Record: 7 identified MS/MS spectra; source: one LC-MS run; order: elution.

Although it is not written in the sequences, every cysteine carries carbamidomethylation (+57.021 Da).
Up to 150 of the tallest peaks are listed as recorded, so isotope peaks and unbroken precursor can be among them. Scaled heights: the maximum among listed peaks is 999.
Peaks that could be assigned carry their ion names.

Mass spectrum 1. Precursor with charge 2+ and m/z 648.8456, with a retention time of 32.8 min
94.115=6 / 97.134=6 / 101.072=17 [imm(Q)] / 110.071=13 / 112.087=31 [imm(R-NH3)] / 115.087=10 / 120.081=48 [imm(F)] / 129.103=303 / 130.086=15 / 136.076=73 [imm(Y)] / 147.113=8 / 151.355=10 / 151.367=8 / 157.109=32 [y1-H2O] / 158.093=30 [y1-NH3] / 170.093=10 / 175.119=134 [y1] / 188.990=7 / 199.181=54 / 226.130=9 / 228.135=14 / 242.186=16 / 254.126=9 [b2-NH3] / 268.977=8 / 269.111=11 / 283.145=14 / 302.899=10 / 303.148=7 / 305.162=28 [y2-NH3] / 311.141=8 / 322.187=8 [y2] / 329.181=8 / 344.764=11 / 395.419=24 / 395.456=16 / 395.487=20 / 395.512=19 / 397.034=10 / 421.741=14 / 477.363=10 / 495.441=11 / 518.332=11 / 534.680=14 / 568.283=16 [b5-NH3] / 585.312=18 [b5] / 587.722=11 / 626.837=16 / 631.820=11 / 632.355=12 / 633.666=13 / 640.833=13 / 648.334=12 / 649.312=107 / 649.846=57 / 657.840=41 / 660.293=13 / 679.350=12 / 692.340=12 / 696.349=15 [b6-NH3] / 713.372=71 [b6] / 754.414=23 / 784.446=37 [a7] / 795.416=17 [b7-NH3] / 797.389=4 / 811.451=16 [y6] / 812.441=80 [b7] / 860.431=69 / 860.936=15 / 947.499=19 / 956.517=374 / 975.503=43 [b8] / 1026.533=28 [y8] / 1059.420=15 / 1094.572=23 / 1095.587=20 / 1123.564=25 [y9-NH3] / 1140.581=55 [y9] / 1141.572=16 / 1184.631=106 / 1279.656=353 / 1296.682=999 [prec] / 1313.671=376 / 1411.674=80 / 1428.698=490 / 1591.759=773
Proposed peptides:
1. RNTNVQVYFR (highly likely)

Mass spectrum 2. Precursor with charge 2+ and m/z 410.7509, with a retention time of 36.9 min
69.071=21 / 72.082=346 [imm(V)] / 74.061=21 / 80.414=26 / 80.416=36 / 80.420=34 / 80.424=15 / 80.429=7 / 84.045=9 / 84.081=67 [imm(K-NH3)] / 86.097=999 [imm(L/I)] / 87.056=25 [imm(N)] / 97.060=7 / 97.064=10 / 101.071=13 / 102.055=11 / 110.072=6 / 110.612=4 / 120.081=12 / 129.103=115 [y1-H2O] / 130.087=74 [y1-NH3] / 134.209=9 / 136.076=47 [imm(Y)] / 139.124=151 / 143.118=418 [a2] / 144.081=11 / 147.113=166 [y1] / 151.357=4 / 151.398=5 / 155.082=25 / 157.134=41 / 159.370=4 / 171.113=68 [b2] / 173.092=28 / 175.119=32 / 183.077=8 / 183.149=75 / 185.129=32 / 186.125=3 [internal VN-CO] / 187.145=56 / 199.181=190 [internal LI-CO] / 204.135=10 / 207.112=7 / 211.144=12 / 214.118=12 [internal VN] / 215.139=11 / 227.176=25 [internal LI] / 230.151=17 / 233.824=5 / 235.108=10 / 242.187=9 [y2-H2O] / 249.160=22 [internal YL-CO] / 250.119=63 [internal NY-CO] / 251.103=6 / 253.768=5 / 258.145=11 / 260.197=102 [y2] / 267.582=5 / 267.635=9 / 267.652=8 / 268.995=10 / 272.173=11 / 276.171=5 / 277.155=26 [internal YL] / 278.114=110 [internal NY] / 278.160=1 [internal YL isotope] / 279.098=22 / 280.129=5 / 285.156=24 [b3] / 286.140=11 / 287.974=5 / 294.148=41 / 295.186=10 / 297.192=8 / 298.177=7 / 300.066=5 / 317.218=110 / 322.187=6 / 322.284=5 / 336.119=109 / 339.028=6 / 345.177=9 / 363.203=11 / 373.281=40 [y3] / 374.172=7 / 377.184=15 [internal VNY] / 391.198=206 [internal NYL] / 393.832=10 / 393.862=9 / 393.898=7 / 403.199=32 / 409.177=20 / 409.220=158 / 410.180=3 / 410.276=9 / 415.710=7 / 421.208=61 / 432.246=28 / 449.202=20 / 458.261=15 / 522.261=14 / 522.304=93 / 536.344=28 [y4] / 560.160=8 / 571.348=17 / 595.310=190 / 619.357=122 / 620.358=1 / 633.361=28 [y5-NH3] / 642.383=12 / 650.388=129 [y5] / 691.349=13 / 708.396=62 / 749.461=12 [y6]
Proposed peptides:
1. AVNYLIK (almost certain)

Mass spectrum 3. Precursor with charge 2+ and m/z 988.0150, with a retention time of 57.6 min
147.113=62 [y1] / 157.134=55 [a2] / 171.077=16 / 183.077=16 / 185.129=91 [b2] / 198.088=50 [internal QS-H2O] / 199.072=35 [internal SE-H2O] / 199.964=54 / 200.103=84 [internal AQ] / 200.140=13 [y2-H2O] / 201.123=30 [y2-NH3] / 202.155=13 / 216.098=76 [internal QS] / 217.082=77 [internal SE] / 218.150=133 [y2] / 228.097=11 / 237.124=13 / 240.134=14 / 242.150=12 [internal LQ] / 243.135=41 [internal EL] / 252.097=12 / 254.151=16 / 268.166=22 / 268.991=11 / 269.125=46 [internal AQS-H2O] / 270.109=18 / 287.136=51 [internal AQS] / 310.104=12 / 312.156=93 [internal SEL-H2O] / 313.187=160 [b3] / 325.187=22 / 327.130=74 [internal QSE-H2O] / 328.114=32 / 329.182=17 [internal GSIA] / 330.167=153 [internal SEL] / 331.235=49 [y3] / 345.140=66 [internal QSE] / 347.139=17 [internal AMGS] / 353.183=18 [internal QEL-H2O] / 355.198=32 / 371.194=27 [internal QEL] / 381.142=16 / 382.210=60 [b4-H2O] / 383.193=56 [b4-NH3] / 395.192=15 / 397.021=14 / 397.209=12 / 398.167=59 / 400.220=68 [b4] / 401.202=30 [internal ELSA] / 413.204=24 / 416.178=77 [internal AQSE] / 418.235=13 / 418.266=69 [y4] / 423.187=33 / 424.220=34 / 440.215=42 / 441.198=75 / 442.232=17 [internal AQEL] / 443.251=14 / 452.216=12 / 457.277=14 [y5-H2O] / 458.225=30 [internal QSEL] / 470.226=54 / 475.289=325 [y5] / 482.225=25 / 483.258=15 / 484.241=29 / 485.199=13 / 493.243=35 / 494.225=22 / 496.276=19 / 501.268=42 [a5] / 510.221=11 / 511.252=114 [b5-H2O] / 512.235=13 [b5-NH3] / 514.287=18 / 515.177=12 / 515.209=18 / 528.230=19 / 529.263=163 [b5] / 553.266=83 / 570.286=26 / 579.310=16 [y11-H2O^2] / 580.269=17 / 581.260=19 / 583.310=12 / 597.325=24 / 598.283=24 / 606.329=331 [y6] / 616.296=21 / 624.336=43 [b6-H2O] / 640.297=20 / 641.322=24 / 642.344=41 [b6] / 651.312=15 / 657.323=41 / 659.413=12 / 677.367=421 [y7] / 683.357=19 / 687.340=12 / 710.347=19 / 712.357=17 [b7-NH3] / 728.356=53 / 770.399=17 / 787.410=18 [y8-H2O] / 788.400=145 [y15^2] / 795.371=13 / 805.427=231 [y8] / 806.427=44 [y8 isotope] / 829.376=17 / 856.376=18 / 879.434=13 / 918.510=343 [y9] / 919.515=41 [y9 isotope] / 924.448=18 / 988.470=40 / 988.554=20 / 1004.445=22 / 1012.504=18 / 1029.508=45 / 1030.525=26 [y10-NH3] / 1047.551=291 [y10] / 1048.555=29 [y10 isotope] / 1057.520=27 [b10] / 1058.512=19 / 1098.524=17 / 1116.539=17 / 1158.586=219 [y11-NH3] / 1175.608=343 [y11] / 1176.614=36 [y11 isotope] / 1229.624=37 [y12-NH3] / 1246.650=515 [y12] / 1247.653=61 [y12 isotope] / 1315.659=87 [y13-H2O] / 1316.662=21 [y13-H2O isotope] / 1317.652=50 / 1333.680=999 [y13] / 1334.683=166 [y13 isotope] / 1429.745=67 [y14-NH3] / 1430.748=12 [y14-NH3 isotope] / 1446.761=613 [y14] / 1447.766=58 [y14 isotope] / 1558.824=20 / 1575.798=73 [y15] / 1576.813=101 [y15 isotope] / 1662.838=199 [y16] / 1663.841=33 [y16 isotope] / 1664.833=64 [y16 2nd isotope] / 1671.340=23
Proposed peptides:
1. LAQSELSAQELQAMGSIAK (almost certain)

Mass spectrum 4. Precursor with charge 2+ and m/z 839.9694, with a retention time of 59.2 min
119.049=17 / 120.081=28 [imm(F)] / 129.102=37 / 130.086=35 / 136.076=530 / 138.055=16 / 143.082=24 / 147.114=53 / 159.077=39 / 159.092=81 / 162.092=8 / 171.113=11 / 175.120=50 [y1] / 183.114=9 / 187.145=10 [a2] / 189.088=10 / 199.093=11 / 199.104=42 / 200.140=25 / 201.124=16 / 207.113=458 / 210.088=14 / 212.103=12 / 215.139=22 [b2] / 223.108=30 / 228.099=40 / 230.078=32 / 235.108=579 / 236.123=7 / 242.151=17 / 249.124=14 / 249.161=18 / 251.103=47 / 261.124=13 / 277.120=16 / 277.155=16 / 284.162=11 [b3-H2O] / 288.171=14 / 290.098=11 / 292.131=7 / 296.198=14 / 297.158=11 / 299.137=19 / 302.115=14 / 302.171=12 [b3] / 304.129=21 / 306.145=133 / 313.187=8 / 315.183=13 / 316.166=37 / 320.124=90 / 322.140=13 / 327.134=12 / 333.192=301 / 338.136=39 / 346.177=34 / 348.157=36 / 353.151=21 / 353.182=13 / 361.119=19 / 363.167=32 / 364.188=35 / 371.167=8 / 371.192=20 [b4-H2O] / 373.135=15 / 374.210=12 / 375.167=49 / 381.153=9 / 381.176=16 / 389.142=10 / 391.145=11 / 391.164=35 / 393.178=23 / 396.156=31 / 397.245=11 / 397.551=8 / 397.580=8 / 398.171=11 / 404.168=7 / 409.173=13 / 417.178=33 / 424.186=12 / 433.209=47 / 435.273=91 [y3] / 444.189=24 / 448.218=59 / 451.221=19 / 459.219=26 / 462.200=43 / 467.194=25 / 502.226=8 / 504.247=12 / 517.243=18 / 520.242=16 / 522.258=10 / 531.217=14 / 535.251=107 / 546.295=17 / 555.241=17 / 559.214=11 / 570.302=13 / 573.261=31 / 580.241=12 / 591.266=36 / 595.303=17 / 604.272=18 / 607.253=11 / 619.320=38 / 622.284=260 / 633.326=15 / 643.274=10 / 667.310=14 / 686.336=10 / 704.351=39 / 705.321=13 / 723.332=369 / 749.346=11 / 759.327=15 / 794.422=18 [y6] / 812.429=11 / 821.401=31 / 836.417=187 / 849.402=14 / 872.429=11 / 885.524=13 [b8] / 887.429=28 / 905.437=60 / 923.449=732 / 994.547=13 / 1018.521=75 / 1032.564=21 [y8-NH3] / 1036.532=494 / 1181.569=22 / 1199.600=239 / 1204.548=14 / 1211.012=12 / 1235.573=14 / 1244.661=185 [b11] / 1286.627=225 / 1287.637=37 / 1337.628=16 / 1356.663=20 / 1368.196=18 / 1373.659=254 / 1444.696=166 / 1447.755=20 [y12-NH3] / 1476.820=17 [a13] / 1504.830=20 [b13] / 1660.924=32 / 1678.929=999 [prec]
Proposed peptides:
1. LTSSLQVRPFDFIR (highly likely)

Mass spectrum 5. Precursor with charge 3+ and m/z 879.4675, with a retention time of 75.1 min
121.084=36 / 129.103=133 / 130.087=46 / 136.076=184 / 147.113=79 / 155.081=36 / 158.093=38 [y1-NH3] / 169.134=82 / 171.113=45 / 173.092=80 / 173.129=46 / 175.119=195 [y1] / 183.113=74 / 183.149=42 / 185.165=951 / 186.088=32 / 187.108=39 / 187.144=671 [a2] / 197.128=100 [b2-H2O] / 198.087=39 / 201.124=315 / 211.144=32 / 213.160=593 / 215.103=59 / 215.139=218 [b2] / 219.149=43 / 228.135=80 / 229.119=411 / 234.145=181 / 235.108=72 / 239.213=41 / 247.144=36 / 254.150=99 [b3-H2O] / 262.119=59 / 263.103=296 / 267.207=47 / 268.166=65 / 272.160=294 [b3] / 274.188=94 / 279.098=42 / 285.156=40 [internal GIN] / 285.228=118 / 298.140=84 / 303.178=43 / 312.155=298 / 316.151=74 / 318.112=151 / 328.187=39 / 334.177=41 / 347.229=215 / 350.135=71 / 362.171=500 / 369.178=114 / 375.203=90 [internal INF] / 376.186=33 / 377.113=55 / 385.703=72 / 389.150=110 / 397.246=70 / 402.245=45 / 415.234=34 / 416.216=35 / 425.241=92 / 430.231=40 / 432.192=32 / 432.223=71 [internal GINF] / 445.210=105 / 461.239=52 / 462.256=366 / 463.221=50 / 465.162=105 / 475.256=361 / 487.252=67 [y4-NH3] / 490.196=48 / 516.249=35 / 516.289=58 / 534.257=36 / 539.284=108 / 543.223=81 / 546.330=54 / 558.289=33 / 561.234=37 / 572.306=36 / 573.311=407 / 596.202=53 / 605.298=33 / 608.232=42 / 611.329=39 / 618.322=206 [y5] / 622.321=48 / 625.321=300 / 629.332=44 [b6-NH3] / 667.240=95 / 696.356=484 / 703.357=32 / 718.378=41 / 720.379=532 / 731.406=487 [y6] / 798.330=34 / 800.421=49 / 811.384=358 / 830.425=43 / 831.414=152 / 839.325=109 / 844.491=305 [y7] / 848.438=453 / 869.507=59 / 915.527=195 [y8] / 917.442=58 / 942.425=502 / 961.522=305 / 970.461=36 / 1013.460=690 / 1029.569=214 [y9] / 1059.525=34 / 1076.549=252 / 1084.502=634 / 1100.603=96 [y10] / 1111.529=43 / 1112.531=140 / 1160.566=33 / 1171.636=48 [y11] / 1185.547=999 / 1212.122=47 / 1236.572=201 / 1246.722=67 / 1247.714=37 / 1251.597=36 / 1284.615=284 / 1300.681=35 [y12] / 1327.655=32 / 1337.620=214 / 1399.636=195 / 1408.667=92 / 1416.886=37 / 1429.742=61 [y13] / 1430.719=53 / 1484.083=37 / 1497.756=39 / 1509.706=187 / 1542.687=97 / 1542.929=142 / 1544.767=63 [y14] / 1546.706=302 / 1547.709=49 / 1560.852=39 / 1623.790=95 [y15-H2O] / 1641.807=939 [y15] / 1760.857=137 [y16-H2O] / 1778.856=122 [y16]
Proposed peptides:
1. TLGINFLVHPDEEAANAIINTVER (highly likely)
Further peaks fit a co-eluting peptide: LVFDVTAAMDAYDLSK/2 at m/z 879.94, with y1 147.11, b2 213.16, y2 234.15, y3 347.23, y4 462.26, b4 475.26, y5 625.32, y6 696.36, y7 811.38, y8 942.43, y9 1013.46, y10 1084.50, y11 1185.55, y12 1284.62, y13 1399.64, y14 1546.71

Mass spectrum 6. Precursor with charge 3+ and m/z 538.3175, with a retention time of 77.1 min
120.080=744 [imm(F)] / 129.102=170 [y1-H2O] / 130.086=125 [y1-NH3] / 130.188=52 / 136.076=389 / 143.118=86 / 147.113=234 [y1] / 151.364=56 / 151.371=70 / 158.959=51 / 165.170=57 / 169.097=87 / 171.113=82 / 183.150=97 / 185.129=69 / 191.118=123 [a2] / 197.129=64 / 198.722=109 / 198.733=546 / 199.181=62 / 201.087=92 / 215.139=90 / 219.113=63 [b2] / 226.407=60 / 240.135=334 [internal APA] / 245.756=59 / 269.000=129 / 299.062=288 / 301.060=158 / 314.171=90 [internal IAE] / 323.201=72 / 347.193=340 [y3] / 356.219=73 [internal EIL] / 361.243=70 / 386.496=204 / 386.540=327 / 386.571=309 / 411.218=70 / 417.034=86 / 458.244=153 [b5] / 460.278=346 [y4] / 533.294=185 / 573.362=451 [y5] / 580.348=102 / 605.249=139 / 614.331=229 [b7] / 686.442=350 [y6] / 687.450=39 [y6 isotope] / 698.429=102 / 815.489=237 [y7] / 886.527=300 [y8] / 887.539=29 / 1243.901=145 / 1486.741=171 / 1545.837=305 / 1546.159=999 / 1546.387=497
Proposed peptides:
1. FAPAAVGIAEILIAEK (almost certain)

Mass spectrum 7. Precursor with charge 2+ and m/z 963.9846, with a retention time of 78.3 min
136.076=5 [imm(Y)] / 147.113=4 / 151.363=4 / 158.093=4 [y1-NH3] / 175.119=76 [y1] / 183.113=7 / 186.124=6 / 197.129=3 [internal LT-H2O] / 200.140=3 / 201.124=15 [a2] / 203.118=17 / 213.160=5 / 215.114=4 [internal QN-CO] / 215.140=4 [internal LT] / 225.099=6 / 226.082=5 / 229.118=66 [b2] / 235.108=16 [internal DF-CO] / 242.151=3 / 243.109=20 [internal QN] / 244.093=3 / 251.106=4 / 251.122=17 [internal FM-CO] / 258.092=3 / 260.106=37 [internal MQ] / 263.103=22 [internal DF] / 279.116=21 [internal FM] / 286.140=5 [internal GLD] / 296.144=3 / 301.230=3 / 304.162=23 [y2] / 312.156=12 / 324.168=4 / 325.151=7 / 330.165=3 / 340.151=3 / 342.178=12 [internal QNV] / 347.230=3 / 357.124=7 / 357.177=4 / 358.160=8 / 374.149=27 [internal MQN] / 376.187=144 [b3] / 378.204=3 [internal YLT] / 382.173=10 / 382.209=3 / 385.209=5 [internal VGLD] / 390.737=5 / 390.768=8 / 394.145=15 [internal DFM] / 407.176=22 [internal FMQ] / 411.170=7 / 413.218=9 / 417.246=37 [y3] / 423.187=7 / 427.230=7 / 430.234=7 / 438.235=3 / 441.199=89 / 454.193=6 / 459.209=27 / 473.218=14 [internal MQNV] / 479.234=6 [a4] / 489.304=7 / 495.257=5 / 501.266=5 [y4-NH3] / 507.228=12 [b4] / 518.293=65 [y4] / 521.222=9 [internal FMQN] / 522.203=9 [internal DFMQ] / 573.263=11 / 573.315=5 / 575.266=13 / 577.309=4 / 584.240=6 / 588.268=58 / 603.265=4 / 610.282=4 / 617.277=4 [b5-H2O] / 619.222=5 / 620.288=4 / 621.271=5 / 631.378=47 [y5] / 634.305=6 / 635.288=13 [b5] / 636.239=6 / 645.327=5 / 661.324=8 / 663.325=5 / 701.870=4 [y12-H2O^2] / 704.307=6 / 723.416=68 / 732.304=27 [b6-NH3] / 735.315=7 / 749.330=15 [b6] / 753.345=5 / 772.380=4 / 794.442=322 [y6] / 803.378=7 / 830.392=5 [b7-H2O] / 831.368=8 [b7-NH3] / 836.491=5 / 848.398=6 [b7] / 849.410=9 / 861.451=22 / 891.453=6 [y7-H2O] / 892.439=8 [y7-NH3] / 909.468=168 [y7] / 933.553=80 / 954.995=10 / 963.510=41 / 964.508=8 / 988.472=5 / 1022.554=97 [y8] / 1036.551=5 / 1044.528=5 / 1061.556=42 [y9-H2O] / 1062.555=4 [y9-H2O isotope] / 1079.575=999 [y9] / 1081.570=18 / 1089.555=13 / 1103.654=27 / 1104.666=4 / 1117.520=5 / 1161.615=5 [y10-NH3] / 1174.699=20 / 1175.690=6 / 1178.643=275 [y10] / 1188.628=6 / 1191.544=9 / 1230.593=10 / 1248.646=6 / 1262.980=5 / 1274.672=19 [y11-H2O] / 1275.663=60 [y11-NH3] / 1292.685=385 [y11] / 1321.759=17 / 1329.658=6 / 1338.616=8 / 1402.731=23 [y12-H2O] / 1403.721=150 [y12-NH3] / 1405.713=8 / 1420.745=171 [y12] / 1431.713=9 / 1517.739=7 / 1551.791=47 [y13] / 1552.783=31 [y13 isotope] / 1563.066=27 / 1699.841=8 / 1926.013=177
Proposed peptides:
1. LDFMQNVGLDYLTLER (almost certain)

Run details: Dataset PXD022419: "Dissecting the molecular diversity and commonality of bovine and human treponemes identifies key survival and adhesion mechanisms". Conditions of this sample: organism: Treponema phagedenis; material: cell pellet. enzyme=trypsin. The peptides were measured on Q Exactive.